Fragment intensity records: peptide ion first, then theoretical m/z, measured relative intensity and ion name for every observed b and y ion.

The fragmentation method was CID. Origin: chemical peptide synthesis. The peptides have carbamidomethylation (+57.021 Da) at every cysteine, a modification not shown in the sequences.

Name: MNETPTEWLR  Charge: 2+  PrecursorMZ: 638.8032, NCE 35
246.091  13 (b2)
288.203  4 (y2)
375.133  13 (b3)
401.216  2 (y6^2)
451.740  1 (y7^2)
474.282  13 (y3)
476.181  25 (b4)
516.261  1 (y8^2)
573.234  6 (b5)
573.283  6 (y9^2)
603.325  4 (y4)
674.281  1 (b6)
704.373  2 (y5)
801.425  100 (y6)
803.324  4 (b7)
902.473  35 (y7)
989.403  2 (b8)
1031.516  25 (y8)
1102.487  3 (b9)
1145.559  4 (y9)

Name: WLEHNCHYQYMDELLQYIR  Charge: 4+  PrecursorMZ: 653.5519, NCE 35
226.137  1 (y3^2)
288.203  4 (y2)
290.166  3 (y4^2)
300.171  1 (b2)
326.473  5 (b7^3)
346.708  7 (y5^2)
380.828  1 (b8^3)
403.250  2 (y6^2)
423.514  3 (b9^3)
451.266  25 (y3)
467.771  1 (y7^2)
477.868  1 (b10^3)
489.206  1 (b7^2)
525.285  1 (y8^2)
559.891  1 (b12^3)
566.272  1 (b4)
570.738  1 (b8^2)
579.325  55 (y4)
591.287  1 (y13^3)
602.905  9 (b13^3)
634.767  5 (b9^2)
640.599  9 (b14^3)
644.631  8 (y14^3)
672.337  1 (y10^2)
678.294  21 (b15^3)
680.315  1 (b5)
682.645  1 (y15^3)
692.409  14 (y5)
716.299  4 (b10^2)
736.366  1 (y11^2)
775.335  13 (b17^3)
781.819  3 (b11^2)
805.493  2 (y6)
813.030  5 (b18^3)
839.332  5 (b12^2)
840.346  1 (b6)
886.427  1 (y13^2)
903.854  49 (b13^2)
934.536  1 (y7)
960.396  100 (b14^2)
966.443  1 (y14^2)
1016.938  12 (b15^2)
1023.464  1 (y15^2)
1049.563  1 (y8)
1080.967  3 (b16^2)
1343.666  1 (y10)
1677.657  1 (b12)

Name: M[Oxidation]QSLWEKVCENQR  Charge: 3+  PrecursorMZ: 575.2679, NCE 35
175.119  1 (y1)
209.114  1 (y3^2)
276.101  12 (b2)
303.178  1 (y2)
353.650  4 (y5^2)
363.133  4 (b3)
403.185  3 (y6^2)
417.220  7 (y3)
460.221  3 (b7^2)
467.232  9 (y7^2)
476.217  3 (b4)
509.755  6 (b8^2)
531.753  12 (y8^2)
546.263  9 (y4)
589.770  1 (b9^2)
624.793  22 (y9^2)
654.292  2 (b10^2)
662.297  2 (b5)
681.335  30 (y10^2)
706.294  14 (y5)
711.313  1 (b11^2)
724.851  100 (y11^2)
775.342  2 (b12^2)
788.880  4 (y12^2)
791.339  6 (b6)
805.362  8 (y6)
919.434  3 (b7)
933.457  1 (y7)
1018.503  1 (b8)
1062.500  1 (y8)

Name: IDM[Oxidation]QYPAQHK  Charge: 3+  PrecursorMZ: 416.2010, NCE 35
142.589  1 (y2^2)
147.113  1 (y1)
206.619  1 (y3^2)
229.118  5 (b2)
242.137  1 (y4^2)
284.172  2 (y2)
290.664  16 (y5^2)
372.195  3 (y6^2)
376.154  2 (b3)
412.230  1 (y3)
436.225  2 (y7^2)
483.267  6 (y4)
504.212  17 (b4)
509.742  40 (y8^2)
550.745  1 (b9^2)
567.256  100 (y9^2)
580.320  33 (y5)
667.276  7 (b5)
743.383  2 (y6)
764.328  1 (b6)
835.365  1 (b7)
871.442  1 (y7)
963.424  1 (b8)

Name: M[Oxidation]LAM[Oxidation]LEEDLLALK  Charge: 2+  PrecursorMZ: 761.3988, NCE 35
260.197  9 (y2)
261.127  31 (b2)
331.234  31 (y3)
332.164  32 (b3)
336.718  1 (y6^2)
401.239  1 (y7^2)
444.318  22 (y4)
479.199  23 (b4)
522.303  1 (y9^2)
557.402  21 (y5)
592.283  24 (b5)
595.820  15 (y10^2)
631.339  25 (y11^2)
672.429  19 (y6)
687.881  4 (y12^2)
721.326  47 (b6)
801.472  43 (y7)
850.369  10 (b7)
930.514  100 (y8)
965.395  16 (b8)
1043.598  78 (y9)
1078.479  17 (b9)
1190.634  100 (y10)
1191.564  71 (b10)
1261.671  97 (y11)
1262.601  66 (b11)
1374.755  4 (y12)
1375.685  16 (b12)

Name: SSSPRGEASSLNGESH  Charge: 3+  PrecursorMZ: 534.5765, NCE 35
156.077  2 (y1)
175.071  6 (b2)
215.090  1 (y4^2)
243.109  8 (y2)
258.132  1 (b5^2)
262.103  1 (b3)
272.112  4 (y5^2)
328.654  3 (y6^2)
351.164  1 (b7^2)
372.151  11 (y3)
372.170  11 (y7^2)
386.683  5 (b8^2)
415.686  2 (y8^2)
429.173  29 (y4)
430.199  11 (b9^2)
451.204  4 (y9^2)
473.715  13 (b10^2)
515.257  3 (b5)
515.725  3 (y10^2)
530.257  1 (b11^2)
543.216  33 (y5)
544.236  100 (y11^2)
572.279  1 (b6)
587.278  13 (b12^2)
615.789  2 (b13^2)
622.287  1 (y12^2)
656.300  11 (y6)
670.813  25 (y13^2)
680.310  2 (b14^2)
701.321  6 (b7)
714.329  68 (y14^2)
743.332  7 (y7)
757.845  4 (y15^2)
772.358  12 (b8)
830.364  3 (y8)
859.390  11 (b9)
901.401  1 (y9)
946.422  13 (b10)
1030.444  1 (y10)
1059.506  2 (b11)

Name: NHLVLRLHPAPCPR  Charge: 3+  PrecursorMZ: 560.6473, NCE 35
175.119  6 (y1)
183.100  2 (b3^2)
216.605  2 (y3^2)
232.634  1 (b4^2)
252.109  20 (b2)
265.131  5 (y4^2)
272.172  4 (y2)
289.176  2 (b5^2)
349.176  15 (y6^2)
365.193  13 (b3)
367.227  4 (b6^2)
417.706  3 (y7^2)
432.202  8 (y3)
464.262  6 (b4)
474.248  19 (y8^2)
492.299  41 (b8^2)
529.255  60 (y4)
552.298  100 (y9^2)
576.343  8 (b10^2)
577.346  6 (b5)
600.292  5 (y5)
608.840  18 (y10^2)
624.870  3 (b11^2)
658.374  51 (y11^2)
697.345  41 (y6)
714.916  86 (y12^2)
733.447  7 (b6)
753.412  5 (b13^2)
783.446  5 (y13^2)
834.404  2 (y7)
846.531  4 (b7)
947.488  3 (y8)
983.590  9 (b8)
1080.642  1 (b9)
1151.680  1 (b10)

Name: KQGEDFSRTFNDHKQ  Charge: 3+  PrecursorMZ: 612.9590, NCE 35
222.116  2 (b4^2)
257.161  2 (b2)
264.132  1 (y4^2)
275.171  6 (y2)
314.182  1 (b3)
321.154  1 (y5^2)
353.164  1 (b6^2)
412.230  32 (y3)
443.225  4 (b4)
445.212  1 (y7^2)
474.730  3 (b8^2)
523.262  3 (y8^2)
525.254  3 (b9^2)
527.257  6 (y4)
558.252  30 (b5)
598.788  7 (b10^2)
640.313  13 (y10^2)
641.300  13 (y5)
697.826  6 (y11^2)
713.323  54 (b12^2)
762.347  4 (y12^2)
781.853  71 (b13^2)
788.369  5 (y6)
790.858  42 (y13^2)
792.352  7 (b7)
845.900  100 (b14^2)
854.887  38 (y14^2)
889.416  1 (y7)
948.453  1 (b8)
1045.517  1 (y8)
1049.501  1 (b9)
1132.549  1 (y9)
1196.569  1 (b10)
1279.618  2 (y10)
1394.645  1 (y11)
1425.639  1 (b12)

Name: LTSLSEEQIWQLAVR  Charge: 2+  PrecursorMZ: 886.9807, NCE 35
274.187  9 (y2)
302.171  1 (b3)
345.224  23 (y3)
415.255  1 (b4)
443.269  1 (y7^2)
458.309  33 (y4)
502.287  1 (b5)
507.298  1 (y8^2)
571.819  1 (y9^2)
586.367  49 (y5)
631.330  5 (b6)
636.341  1 (y10^2)
679.857  2 (y11^2)
736.399  3 (y12^2)
760.372  5 (b7)
772.446  100 (y6)
779.915  10 (y13^2)
830.439  6 (y14^2)
1001.515  32 (b9)
1013.589  35 (y8)
1142.632  31 (y9)
1187.594  18 (b10)
1271.674  20 (y10)
1315.653  19 (b11)
1358.706  27 (y11)
1428.737  20 (b12)
1471.790  2 (y12)
1499.774  18 (b13)
1558.822  2 (y13)
1598.842  15 (b14)

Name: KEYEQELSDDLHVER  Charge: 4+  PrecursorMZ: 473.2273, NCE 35
175.119  2 (y1)
180.768  1 (y4^3)
202.119  1 (y3^2)
211.108  1 (b3^2)
256.805  1 (y6^3)
258.145  4 (b2)
270.648  1 (y4^2)
275.629  2 (b4^2)
295.147  1 (y7^3)
304.162  1 (y2)
324.158  3 (y8^3)
327.190  11 (y5^2)
339.658  18 (b5^2)
361.852  18 (y9^3)
384.704  3 (y6^2)
403.230  3 (y3)
404.180  41 (b6^2)
421.208  10 (b3)
442.217  22 (y7^2)
447.553  7 (y11^3)
460.722  32 (b7^2)
485.733  100 (y8^2)
490.567  3 (y12^3)
504.238  5 (b8^2)
529.583  1 (b13^3)
540.289  2 (y4)
542.275  57 (y9^2)
544.922  3 (y13^3)
550.251  13 (b4)
572.597  3 (b14^3)
606.796  35 (y10^2)
619.265  7 (b10^2)
653.373  5 (y5)
670.826  2 (y11^2)
678.309  8 (b5)
735.347  1 (y12^2)
744.336  1 (b12^2)
768.400  1 (y6)
807.352  22 (b6)
816.879  1 (y13^2)
883.427  1 (y7)
920.436  1 (b7)
970.459  1 (y8)
1007.468  1 (b8)

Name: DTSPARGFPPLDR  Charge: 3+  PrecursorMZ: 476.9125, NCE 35
145.577  1 (y2^2)
175.119  1 (y1)
202.119  1 (y3^2)
217.082  7 (b2)
250.645  1 (y4^2)
290.146  1 (y2)
299.171  35 (y5^2)
304.114  2 (b3)
343.167  1 (b7^2)
372.706  1 (y6^2)
401.167  1 (b4)
401.216  1 (y7^2)
416.701  21 (b8^2)
465.227  100 (b9^2)
472.204  1 (b5)
500.283  10 (y4)
513.754  1 (b10^2)
514.785  1 (y9^2)
563.312  23 (y10^2)
570.296  1 (b11^2)
597.336  28 (y5)
606.828  39 (y11^2)
628.305  1 (b6)
657.352  1 (y12^2)
685.326  1 (b7)
744.404  1 (y6)
801.425  1 (y7)
832.395  9 (b8)
929.448  1 (b9)

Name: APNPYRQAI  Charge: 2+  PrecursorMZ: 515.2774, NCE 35
169.097  5 (b2)
203.139  2 (y2)
244.153  1 (y4^2)
283.140  8 (b3)
325.685  1 (y5^2)
331.198  2 (y3)
350.182  1 (b6^2)
374.211  21 (y6^2)
380.193  1 (b4)
414.212  24 (b7^2)
431.233  44 (y7^2)
449.730  65 (b8^2)
479.759  80 (y8^2)
487.299  10 (y4)
543.256  2 (b5)
650.362  8 (y5)
699.357  6 (b6)
747.415  100 (y6)
827.416  5 (b7)
861.458  27 (y7)
898.453  6 (b8)
958.510  1 (y8)

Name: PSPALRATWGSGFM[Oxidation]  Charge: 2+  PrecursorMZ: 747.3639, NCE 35
282.145  1 (b3)
313.122  6 (y2)
347.206  1 (b7^2)
353.182  3 (b4)
370.143  6 (y3)
457.175  5 (y4)
466.266  2 (b5)
490.769  1 (b9^2)
514.197  18 (y5)
519.280  1 (b10^2)
562.796  1 (b11^2)
591.307  6 (b12^2)
606.795  2 (y11^2)
622.367  11 (b6)
655.322  100 (y12^2)
664.841  26 (b13^2)
693.404  13 (b7)
698.838  5 (y13^2)
700.276  20 (y6)
794.452  14 (b8)
801.324  6 (y7)
872.361  4 (y8)
980.531  34 (b9)
1028.462  10 (y9)
1037.553  12 (b10)
1124.585  8 (b11)
1141.546  5 (y10)
1181.606  4 (b12)
1212.583  1 (y11)
1309.636  12 (y12)
1328.675  11 (b13)
1396.668  1 (y13)